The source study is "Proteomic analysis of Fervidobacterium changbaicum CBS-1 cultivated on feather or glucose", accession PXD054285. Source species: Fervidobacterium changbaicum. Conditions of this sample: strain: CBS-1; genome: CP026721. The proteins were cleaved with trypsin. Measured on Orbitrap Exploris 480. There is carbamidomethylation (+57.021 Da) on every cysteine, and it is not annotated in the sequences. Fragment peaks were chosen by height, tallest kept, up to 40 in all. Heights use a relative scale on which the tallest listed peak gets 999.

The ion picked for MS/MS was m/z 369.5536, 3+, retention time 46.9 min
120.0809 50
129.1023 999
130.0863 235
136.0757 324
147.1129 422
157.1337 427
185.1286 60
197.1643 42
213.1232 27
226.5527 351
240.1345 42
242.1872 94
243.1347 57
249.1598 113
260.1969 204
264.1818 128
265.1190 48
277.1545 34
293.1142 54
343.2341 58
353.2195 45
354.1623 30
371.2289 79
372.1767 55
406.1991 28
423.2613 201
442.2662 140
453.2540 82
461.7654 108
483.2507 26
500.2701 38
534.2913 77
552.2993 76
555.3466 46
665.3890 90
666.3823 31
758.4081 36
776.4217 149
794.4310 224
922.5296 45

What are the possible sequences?
ALKELEYLK [99%]

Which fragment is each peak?
mz,ion
129.1023,y1-H2O
130.0863,y1-NH3
136.0757,imm. Y
147.1129,y1
157.1337,a2
185.1286,b2
213.1232,b4-NH3++
242.1872,y2-H2O
243.1347,int(EL)
249.1598,int(YL-CO)
260.1969,y2
265.1190,int(EY-CO)
277.1545,int(YL)
293.1142,int(EY)
353.2195,int(LKE-H2O)
371.2289,int(LKE)
372.1767,int(ELE)
406.1991,int(LEY)
423.2613,y3
442.2662,b4
453.2540,y7-NH3++
461.7654,y7++
500.2701,int(KELE)
534.2913,y4-H2O
552.2993,y4
555.3466,b5
665.3890,y5
666.3823,b6-H2O
776.4217,y6-H2O
794.4310,y6
922.5296,y7

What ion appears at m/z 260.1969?
Ion y2 is the peak at m/z 260.1969: the last 2 residues (LK), charge 1+.

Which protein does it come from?
BMP family ABC transporter substrate-binding protein (CBS1_08005, A0ABX5QT34), residues 330 to 338.

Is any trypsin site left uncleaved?
n = 1; after K3.

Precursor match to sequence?
m/z calculated: 369.5534. Resulting error: +0.6 ppm.